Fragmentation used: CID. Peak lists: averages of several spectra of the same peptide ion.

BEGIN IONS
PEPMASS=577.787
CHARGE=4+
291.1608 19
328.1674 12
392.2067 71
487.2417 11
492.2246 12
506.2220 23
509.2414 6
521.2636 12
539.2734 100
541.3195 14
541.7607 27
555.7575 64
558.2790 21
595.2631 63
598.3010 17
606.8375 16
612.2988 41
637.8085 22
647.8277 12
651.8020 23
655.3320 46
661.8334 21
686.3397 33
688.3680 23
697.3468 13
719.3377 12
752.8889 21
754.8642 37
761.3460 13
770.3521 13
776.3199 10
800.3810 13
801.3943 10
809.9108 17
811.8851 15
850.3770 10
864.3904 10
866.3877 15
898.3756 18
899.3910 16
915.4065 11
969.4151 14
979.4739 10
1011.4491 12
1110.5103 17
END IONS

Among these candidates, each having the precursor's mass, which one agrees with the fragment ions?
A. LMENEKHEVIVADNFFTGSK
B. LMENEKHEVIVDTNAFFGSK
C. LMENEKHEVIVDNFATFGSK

Answer A: LMENEKHEVIVADNFFTGSK. In terms of matched b and y ions, the counts are 15 for A, 8 for B and 9 for C.

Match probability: 99%
Peak identities: 291.16 y3 | 392.21 y4 | 539.27 y5 | 686.34 y6 | 800.38 y7 | 915.41 y8 | 1011.45 b8 | 506.22 b8++ | 1110.51 b9 | 555.76 b9++ | 612.30 b10++ | 661.83 b11++ | 697.35 b12++ | 754.86 b13++ | 811.89 b14++ | 521.26 y5-H2O | 898.38 y8-NH3 | 969.42 y9-NH3 | 864.39 b7-H2O | 509.24 internal NEKH | 801.39 y7 M+1 | 899.39 y8-NH3 M+1